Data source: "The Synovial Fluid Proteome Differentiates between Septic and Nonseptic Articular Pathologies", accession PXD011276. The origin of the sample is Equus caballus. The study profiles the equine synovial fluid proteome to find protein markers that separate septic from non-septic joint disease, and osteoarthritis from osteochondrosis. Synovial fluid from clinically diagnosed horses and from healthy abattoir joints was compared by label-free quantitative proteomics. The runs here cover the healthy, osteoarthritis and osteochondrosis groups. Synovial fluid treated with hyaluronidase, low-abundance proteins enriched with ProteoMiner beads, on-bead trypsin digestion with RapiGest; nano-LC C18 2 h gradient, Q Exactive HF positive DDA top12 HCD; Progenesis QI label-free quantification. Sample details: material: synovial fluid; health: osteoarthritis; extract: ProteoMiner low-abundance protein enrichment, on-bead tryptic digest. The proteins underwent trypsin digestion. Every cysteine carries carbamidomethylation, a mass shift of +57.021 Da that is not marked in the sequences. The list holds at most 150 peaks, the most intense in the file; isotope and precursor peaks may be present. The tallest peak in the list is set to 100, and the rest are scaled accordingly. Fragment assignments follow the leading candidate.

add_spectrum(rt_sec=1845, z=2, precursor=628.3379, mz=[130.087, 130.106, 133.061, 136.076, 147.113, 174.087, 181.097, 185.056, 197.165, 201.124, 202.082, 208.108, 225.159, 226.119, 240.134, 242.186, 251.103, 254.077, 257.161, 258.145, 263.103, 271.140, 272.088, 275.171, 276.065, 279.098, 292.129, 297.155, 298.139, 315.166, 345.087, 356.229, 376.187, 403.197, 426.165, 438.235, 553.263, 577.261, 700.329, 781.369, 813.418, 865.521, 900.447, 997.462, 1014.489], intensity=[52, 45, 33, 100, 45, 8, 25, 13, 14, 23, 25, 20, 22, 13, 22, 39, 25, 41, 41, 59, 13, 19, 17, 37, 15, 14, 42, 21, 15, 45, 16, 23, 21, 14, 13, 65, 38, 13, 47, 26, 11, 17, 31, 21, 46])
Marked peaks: 147.11 y1; 275.17 y2; 438.24 y3; 553.26 y4; 700.33 y5; 813.42 y6; 900.45 y7; 1014.49 y8; 242.19 b2; 356.23 b3; 130.09 y1-NH3; 257.16 y2-H2O; 258.15 y2-NH3; 997.46 y8-NH3; 225.16 b2-NH3; 174.09 internal NS-CO; 201.12 internal SL; 202.08 internal NS; 251.10 internal DY-CO; 263.10 internal FD; 279.10 internal DY; 292.13 internal YQ; 297.16 internal NSL-H2O; 315.17 internal NSL; 376.19 internal LFD; 426.17 internal FDY; 136.08 immonium Y
Call: LKNSLFDYQK
Confidence in the match: 99%
Could also be: none in contention
Modifications: none
Share of listed intensity explained: 71%
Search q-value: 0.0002
Taxon: Equus caballus
Measured neutral mass: 1254.661 Da
Order not shown by the fragments: L1-K2